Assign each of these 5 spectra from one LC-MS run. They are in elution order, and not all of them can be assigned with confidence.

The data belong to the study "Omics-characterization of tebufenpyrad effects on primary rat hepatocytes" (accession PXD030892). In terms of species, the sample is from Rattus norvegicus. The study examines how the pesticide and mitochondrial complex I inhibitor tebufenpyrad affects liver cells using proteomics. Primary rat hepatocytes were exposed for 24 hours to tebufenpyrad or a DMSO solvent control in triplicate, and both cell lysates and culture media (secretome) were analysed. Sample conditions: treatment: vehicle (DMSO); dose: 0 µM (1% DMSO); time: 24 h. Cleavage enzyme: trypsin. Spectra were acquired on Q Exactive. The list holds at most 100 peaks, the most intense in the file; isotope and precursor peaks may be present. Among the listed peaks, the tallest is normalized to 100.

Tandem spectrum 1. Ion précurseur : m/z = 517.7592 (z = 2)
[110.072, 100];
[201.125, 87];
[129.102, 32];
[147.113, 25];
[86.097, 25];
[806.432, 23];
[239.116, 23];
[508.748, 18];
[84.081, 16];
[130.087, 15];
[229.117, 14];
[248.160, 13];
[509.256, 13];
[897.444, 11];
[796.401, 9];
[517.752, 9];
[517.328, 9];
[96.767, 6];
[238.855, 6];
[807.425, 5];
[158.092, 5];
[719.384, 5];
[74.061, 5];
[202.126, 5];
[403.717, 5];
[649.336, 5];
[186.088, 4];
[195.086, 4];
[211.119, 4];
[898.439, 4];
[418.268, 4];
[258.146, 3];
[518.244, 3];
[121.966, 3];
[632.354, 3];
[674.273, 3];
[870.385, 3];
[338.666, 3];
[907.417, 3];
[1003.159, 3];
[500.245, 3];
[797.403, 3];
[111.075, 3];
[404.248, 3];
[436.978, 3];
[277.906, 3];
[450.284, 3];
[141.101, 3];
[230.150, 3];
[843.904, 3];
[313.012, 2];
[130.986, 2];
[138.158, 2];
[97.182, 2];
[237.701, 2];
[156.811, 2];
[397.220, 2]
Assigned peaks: y_1 +K 147.113 | y_2 +T 248.160 | y_4 +GL 418.268 | y_6 +C(+57.02)A 649.336 | y_7 +F 796.401 | y_8 +T 897.444 | b_2 +HT 239.116 | b_6 674.273 | y_1-H2O 129.102 | y_1-NH3 130.087 | y_2-H2O 230.150 | y_4-NH3^2 201.125 | b_8-H2O 870.385 | a_2 211.119 | parent-H2O^2 508.748 | immonium T 74.061 | immonium K-NH3 84.081 | immonium L/I 86.097 | immonium H 110.072 | immonium H+i 111.075 | y_7+i 797.403
Likeliest peptide: HTFC(+57.02)AGLTK, 99%
Backbone bonds with an ion: 7 of 8
Protein: Haptoglobin (Hp, P06866)
Organism: Rattus norvegicus

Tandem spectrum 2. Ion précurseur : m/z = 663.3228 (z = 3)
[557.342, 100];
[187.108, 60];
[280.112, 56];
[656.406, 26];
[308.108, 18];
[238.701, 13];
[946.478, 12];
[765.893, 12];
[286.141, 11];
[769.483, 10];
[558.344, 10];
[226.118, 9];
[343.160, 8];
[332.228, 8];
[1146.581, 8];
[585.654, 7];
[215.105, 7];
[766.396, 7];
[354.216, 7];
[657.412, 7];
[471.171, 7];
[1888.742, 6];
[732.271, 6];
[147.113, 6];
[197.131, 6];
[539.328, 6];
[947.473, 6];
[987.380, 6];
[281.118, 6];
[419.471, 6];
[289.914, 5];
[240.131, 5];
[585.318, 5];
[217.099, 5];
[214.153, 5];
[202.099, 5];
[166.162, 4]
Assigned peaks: y_1 +K 147.113 | y_3 +KG 332.228 | y_5 +PQ 557.342 | y_6 +V 656.406 | y_7 +I 769.483 | b_2 +C(+57.02)F 308.108 | b_3 +Y 471.171 | y_2-NH3 187.108 | a_2 280.112 | int(PQ) 226.118 | int(PQK) 354.216 | y_5+i 558.344 | y_6+i 657.412
Likeliest peptide: C(+57.02)FYNSDGDFLIVPQKGK, 90%
Backbone bonds with an ion: 7 of 16
Protein: Homogentisate 1,2-dioxygenase (Hgd, A6IR88)
Organism: Rattus norvegicus

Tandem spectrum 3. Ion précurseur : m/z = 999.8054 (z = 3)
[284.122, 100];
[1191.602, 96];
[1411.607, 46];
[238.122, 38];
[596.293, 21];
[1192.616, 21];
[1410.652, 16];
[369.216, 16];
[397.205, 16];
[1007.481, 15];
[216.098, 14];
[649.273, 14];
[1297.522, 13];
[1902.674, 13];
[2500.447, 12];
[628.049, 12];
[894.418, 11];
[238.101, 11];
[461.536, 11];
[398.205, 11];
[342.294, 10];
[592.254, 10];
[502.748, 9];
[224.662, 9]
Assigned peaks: y_8 894.418 | y_9 +I 1007.481 | y_11 +PS 1191.602 | y_11^2 596.293 | b_2 +SQ 216.098 | b_10^2 592.254 | b_11 +N 1297.522 | b_11^2 649.273 | b_12 +I 1410.652 | int(PAD) 284.122 | int(IPAD) 397.205
Likeliest peptide: SQC(+57.02)LAEIEHDNIPADLPSIAADFVEDK, 60%; something unlisted, 40%

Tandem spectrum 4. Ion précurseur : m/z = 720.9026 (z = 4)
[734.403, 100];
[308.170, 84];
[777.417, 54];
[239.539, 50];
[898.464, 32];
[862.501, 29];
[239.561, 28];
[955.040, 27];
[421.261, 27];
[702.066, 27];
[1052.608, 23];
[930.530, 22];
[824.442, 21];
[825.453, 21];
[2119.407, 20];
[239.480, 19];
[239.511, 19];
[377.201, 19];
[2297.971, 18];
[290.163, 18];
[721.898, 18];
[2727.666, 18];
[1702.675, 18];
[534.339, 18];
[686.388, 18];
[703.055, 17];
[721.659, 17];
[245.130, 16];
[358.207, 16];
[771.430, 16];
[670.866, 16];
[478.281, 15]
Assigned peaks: y_3 +TEK 377.201 | y_6 +PFL 734.403 | y_7 +K 862.501 | y_11^2 670.866 | y_14^2 +HAV 824.442 | y_18^3 702.066 | b_3 +GIH 308.170 | b_4 +L 421.261 | b_5 +I 534.339 | b_7 +NE 777.417 | b_3-H2O 290.163 | int(MI) 245.130
Likeliest peptide: GIHLINEPVIFHAVFSMIKPFLTEK, 90%
Backbone bonds with an ion: 9 of 24
Protein: Alpha-tocopherol transfer protein (Ttpa, P41034)
Organism: Rattus norvegicus

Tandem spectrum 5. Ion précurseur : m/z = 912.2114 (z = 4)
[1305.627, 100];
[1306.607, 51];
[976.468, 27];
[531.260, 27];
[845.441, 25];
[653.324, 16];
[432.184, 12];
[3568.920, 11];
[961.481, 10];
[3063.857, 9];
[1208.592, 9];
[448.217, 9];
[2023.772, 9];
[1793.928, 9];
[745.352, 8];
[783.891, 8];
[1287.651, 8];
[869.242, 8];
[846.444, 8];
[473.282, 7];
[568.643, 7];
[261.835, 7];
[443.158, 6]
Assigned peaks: y_4 448.217 | y_8 845.441 | y_11 +TMM 1208.592 | y_12 +P 1305.627 | y_12^2 653.324 | y_17^2 961.481 | b_4-H2O 432.184 | b_5-H2O 531.260 | y_8+i 846.444
Likeliest peptide: SFNTVPYIVGFNKQEFGWIIPTMMGNLLSEGR, 60%; something unlisted, 40%